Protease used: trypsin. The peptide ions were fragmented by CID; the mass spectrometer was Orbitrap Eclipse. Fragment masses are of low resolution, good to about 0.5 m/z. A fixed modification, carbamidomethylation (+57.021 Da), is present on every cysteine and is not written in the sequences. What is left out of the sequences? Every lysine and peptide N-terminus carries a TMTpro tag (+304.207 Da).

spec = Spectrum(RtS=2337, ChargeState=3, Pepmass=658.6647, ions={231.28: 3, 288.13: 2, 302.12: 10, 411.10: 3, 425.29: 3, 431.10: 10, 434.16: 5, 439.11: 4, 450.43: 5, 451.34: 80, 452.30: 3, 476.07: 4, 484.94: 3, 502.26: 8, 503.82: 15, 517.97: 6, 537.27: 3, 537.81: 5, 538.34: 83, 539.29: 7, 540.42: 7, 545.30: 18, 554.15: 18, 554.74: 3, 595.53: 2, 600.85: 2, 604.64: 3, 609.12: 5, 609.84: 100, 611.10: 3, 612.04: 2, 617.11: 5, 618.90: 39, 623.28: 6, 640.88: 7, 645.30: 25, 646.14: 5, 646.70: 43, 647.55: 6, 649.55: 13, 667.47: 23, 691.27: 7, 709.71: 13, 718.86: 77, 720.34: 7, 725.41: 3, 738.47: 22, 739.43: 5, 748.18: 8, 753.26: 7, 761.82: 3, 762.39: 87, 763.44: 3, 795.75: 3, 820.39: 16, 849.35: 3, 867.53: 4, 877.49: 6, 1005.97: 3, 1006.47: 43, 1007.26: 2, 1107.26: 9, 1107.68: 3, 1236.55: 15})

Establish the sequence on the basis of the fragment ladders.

Charge 3+ and m/z 658.6647 put the neutral mass of the precursor at 1972.972 Da.

y series | from C-terminus | start H2O + H+ (19.018):
y1 451.34: +432.32 = K(+304.21)
y2 538.34: +87.00 = S
y3 667.47: +129.13 = E
y4 738.47: +71.00 = A
y5 867.53: +129.06 = E
From the final y ion to the whole peptide (MH+): 1106.45 = a gap, left open

The b-ion series, read from the N-terminus, with a start of 1.007 (one proton):
b 691.27: +690.26 = a gap, left open
b 820.39: +129.12 = E
b 877.49: +57.10 = G
b 1006.47: +128.98 = E
b 1236.55: +230.08 = a gap that could be D + D, or E + T, or M + V

b 1006.47 plus y 867.53 differs from the neutral mass plus two protons by 100.99 = T

These singly charged ions give only part of the sequence: [gap 690.26]EGETEAESK.

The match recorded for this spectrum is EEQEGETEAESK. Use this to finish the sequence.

- (tmtpro)-EEQ: calculated 690.351, observed 690.26
The peptide's calculated mass is 1972.972 Da.

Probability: 0.99
Fragment annotation: 609.84: b8-18^2; 762.39: b11^2; 538.34: y2; 451.34: y1; 718.86: b10^2; 1006.47: b6; 618.90: b8^2; 645.30: b9-18^2; 667.47: y3; 738.47: y4; 545.30: b2-18 or b7-18^2; 554.15: b7^2; 820.39: b4; 503.82: b6^2; 1236.55: b8; 709.71: b10-18^2; 539.29: y2 13C; 720.34: y4-18; 691.27: b3; 877.49: b5; 739.43: y4 13C; 867.53: y5; 484.94: y6^2; 452.30: y1 13C